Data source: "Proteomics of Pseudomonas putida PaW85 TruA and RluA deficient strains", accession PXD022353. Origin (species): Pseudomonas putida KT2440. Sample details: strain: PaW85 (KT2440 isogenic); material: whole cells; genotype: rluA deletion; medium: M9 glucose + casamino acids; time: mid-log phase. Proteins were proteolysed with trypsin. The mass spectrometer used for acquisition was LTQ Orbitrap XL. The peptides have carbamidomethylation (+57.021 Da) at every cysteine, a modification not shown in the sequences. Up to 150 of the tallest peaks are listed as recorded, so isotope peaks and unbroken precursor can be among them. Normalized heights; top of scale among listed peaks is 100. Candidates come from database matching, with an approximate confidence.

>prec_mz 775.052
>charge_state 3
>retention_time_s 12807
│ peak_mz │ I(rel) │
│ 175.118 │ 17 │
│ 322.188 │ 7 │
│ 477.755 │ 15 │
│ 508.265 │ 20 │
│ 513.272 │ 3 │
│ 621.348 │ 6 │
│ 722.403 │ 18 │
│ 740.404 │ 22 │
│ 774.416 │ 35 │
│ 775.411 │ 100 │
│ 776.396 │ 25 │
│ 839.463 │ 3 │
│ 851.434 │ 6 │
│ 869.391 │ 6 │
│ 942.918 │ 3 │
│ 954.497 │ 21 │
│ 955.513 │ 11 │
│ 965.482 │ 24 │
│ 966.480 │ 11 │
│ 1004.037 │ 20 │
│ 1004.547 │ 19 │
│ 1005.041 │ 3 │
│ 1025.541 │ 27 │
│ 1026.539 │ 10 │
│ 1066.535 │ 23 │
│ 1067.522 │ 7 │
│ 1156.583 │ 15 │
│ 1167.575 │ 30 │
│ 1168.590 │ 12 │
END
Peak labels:
175.118: y1+
322.188: y2+
508.265: y3+
621.348: y4+
722.403: y5+
851.434: y6+
965.482: y7+
1066.535: y8+
1167.575: y9+
513.272: b5+
740.404: b7+
839.463: b8+
954.497: b9+
477.755: b9++
1025.541: b10+
1156.583: b11+
966.480: y7+ iso1
1026.539: b10+ iso1
ID: GGLREQVVDAMTTNETLWFR
Confidence: secure, 99%
Formula: C101H159N29O32S | Calculated mass: 2322.1427 Da | Explained intensity: 54% | Backbone bonds with an ion: 14 of 19 | Protein: Chemotaxis protein methyltransferase Cher2 (cheR2, Q88ER1) | Protein positions: 60-79 | Species: Pseudomonas putida | Neutral mass: 2322.134 Da